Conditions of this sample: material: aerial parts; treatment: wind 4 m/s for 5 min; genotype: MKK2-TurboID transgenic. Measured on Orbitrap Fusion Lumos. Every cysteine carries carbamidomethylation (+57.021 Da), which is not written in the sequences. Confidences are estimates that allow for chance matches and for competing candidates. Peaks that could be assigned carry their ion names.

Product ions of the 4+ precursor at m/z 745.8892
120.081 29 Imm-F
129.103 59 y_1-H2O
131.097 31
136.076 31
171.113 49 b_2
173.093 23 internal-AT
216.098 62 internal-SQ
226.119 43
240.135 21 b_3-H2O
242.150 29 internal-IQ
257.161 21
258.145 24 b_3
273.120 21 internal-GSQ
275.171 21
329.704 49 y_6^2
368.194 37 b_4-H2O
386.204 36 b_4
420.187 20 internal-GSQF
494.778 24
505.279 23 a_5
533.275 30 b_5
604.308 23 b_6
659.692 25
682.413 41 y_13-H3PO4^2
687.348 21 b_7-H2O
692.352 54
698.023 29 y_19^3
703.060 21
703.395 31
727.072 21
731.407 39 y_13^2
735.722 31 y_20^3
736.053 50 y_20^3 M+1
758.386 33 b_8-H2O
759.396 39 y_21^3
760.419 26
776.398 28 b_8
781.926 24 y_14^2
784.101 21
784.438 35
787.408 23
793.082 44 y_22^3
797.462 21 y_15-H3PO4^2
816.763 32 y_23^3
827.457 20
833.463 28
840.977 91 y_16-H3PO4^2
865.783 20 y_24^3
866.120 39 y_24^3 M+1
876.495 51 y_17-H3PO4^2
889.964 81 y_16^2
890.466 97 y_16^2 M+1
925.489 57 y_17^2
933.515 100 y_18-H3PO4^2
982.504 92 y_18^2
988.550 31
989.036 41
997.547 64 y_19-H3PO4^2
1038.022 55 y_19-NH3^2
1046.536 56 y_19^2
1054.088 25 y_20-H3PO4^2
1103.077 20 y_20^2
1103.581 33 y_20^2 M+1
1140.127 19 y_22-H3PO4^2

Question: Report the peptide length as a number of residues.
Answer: The peptide is 28 residues long.

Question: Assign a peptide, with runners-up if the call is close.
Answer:
* LGSQFATAIQNASETPKVQVAT(+79.97)VRGQAK - 0.90
* LGSQFATAIQNASET(+79.97)PKVQVATVRGQAK - 0.05
Too few site-determining ions to place the modification firmly.

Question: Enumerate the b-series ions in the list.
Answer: b2, b3, b4, b5, b6 and b8.

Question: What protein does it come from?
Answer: Protein PLASTID TRANSCRIPTIONALLY ACTIVE 16, chloroplastic (PTAC16, Q9STF2), residues 430 to 457.

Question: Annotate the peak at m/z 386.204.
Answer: m/z 386.204 is labelled b_4, which refers to the first 4 residues (LGSQ), charge 1+.

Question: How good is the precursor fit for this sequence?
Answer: Error +3.3 ppm vs. calculated m/z 745.8868.